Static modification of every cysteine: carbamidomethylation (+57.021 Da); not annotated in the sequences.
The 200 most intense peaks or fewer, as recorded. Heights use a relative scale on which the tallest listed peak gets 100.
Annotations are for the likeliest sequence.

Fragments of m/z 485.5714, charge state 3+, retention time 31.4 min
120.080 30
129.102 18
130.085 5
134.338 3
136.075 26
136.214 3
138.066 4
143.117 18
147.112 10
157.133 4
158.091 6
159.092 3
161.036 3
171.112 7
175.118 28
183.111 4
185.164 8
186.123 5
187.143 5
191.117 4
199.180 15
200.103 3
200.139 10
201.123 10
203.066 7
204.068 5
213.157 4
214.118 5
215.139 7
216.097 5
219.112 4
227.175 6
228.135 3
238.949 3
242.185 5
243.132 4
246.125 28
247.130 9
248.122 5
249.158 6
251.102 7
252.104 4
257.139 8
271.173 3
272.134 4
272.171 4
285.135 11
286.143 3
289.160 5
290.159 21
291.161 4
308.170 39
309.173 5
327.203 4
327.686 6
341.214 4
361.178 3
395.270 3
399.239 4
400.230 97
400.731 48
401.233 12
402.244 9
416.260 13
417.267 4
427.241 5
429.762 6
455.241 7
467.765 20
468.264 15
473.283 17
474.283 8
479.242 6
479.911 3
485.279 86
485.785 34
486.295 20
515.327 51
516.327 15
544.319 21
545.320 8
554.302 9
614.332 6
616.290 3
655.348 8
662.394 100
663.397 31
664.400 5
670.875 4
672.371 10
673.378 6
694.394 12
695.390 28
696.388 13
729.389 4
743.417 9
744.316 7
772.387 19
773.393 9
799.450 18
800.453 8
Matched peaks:
| m/z | ion |
|---|---|
| 120.080 | imm. F |
| 136.075 | imm. Y |
| 158.091 | y1-NH3 |
| 175.118 | y1 |
| 191.117 | a2 |
| 219.112 | b2 |
| 272.134 | y2-NH3 |
| 289.160 | y2 |
| 402.244 | y3 |
| 473.283 | y4 |
| 474.283 | y4 M+1 |
| 544.319 | y5 |
| 545.320 | y5 M+1 |
| 655.348 | y6-NH3 |
| 672.371 | y6 |
| 673.378 | y6 M+1 |
| 743.417 | y7 |
Interpretation: FADYSQAQAALNR 99%
Intensity explained: 16%
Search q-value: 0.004
Protein match: Inactive angiotensin-converting enzyme-related protein (acn-1, Q18581)
Location: 269-281
Taxon: Caenorhabditis elegans
Residues whose order the peaks leave open: F1-A2, D3-Q6

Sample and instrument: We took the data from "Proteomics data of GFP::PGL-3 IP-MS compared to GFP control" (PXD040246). The sample was prepared from Caenorhabditis elegans. Conditions of this sample: material: embryos; treatment: heat stress (26 °C); extract: GFP-Trap immunoprecipitation. Protein digestion was performed with trypsin. Instrument used: Orbitrap Exploris 480. Fragmentation used: HCD.